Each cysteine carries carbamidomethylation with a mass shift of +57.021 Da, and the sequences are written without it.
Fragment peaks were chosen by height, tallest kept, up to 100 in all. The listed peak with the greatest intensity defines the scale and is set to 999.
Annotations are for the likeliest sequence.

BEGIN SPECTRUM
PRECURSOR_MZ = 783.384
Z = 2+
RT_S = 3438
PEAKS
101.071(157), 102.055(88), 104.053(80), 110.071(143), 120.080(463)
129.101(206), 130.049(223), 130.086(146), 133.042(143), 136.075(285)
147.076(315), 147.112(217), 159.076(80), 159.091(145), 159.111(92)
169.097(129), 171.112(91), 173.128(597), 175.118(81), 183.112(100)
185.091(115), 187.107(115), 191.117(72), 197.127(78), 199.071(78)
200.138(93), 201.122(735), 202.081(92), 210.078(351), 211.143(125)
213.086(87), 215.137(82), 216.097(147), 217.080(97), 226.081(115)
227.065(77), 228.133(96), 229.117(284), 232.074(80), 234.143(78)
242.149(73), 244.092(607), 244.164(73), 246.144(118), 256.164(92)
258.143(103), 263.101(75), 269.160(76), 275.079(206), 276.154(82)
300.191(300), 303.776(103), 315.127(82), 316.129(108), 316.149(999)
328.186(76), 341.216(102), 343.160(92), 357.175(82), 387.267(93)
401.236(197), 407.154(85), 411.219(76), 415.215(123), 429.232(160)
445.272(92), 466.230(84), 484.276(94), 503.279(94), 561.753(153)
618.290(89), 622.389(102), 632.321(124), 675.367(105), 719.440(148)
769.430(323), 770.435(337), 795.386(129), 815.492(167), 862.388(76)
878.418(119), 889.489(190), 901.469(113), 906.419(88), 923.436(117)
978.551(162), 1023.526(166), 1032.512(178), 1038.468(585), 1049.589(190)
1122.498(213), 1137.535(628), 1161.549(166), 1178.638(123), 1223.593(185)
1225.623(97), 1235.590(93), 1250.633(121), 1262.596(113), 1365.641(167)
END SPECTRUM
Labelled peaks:
101.071,imm(Q)
102.055,imm(E)
129.101,y1-H2O+
130.086,y1-NH3+
136.075,imm(Y)
147.112,y1+
173.128,a2+
183.112,b2-H2O+
201.122,b2+
258.143,y2-H2O+
276.154,y2+
316.149,b3+
328.186,internal-DIV
343.160,internal-VDQ
357.175,internal-ENL
401.236,a4+
407.154,internal-DQY
411.219,b4-H2O+
429.232,b4+
503.279,y4+
632.321,y5+
795.386,y6+
906.419,y7-NH3+
923.436,y7+
1038.468,y8+
1137.535,y9+
1365.641,y11+
Putative peptide: SLDIVDQYENLEK (prob. 99%)
PTMs: none
Calculated mass: 1564.7621 Da
Explained intensity: 38%
Bonds covered: 10 of 12
Measured neutral mass: 1564.753 Da
Stretches of unproven order: S1-L2, N10-L11

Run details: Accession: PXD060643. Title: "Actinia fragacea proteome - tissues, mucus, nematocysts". Sample species: Actinia fragacea. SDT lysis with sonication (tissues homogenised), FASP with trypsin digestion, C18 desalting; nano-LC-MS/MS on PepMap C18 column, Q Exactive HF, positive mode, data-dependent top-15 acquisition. Conditions of this sample: extract: SDT buffer protein extract, trypsin digest. Protease used: trypsin. Fragmentation was carried out by HCD, with Q Exactive HF as the instrument.